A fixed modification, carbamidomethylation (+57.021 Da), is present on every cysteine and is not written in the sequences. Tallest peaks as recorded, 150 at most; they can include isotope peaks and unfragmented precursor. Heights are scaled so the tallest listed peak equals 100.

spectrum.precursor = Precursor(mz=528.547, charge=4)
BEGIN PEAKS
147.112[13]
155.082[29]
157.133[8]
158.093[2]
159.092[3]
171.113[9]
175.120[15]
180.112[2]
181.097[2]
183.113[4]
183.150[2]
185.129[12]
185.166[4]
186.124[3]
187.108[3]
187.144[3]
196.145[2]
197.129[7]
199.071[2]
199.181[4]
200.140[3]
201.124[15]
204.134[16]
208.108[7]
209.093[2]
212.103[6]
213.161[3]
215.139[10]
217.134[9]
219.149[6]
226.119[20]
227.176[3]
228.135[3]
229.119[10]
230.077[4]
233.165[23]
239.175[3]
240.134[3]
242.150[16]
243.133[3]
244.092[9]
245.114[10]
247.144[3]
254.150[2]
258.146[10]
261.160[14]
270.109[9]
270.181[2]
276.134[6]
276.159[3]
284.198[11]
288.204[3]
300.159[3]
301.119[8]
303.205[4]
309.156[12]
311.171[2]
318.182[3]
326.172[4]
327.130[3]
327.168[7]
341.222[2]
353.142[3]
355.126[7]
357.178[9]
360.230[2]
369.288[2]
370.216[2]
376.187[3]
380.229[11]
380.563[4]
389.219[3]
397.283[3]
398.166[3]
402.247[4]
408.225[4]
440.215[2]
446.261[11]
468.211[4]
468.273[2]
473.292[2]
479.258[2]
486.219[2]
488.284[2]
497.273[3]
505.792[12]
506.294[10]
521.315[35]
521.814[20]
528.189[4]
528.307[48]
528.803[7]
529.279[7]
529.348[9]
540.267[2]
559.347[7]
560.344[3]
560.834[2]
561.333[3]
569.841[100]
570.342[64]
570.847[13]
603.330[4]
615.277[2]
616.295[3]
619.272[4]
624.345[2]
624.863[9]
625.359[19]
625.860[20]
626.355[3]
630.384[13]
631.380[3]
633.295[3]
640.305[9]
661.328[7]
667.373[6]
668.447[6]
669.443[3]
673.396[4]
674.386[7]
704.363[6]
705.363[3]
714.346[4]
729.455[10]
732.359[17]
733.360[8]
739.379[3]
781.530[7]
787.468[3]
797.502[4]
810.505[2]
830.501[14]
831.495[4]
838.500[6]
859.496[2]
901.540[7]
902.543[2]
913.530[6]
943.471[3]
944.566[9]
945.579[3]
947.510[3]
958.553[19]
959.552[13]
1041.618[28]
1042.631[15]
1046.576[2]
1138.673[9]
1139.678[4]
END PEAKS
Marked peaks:
mz,ion
147.112,y1
204.134,y2
303.205,y3
797.502,y7
944.566,y8
1041.618,y9
521.315,y9(2+)
1138.673,y10
569.841,y10(2+)
380.229,y10(3+)
261.160,b2
360.230,b3
661.328,b6
732.359,b7
186.124,y2-H2O
187.108,y2-NH3
561.333,y10-NH3(2+)
625.359,y11-NH3(2+)
714.346,b7-H2O
233.165,a2
704.363,a7
242.150,internal GAL
244.092,internal DGA
270.181,internal IVG
357.178,internal DGAL
376.187,internal FVE
380.563,y10(3+) 13C
521.814,y9(2+) 13C
570.342,y10(2+) 13C
570.847,y10(2+) 13C2
625.860,y11-NH3(2+) 13C
705.363,a7 13C
733.360,b7 13C
1139.678,y10 13C
Proposed sequence: LFVEDGALQPPFQRPIVGK
Confidence: firm, 99%
Other candidates: -
Modified residues: none | Chemical formula: C99H155N25O26 | Theoretical neutral mass: 2110.1575 Da | Share of listed intensity explained: 42% | Observed mass: 2110.159 Da | Residues whose order the peaks leave open: L1-F2, E4-G6, L8-Q9, Q13-I16

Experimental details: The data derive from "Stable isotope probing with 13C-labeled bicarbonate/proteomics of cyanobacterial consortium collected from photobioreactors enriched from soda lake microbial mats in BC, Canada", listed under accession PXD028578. The biological source of the sample is Phormidium sp. OSCR. Sample details: material: cell pellet; treatment: 13C-bicarbonate (2% 13C); setting: stirred photobioreactor, 16:8 h light:dark. The protein sample was treated with trypsin for digestion. Recorded with HCD fragmentation (instrument: Q Exactive).